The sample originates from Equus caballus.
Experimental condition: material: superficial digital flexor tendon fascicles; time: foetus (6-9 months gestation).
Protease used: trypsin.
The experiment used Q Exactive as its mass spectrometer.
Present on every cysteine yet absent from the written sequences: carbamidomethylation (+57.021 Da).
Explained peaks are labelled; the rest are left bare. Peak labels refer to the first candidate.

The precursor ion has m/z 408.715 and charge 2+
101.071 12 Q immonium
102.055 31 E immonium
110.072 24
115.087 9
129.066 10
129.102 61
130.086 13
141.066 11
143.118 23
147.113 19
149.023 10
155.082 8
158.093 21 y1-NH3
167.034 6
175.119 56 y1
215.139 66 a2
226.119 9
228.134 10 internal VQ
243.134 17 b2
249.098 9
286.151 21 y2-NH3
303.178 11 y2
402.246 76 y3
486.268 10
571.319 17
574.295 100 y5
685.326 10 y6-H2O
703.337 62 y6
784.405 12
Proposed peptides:
#1 LEGDVQR (prob. 95%)
Modifications: none
Matched intensity: 66%
Cleavages seen: 5 of 6
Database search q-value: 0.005
Order taken from the database: G3-D4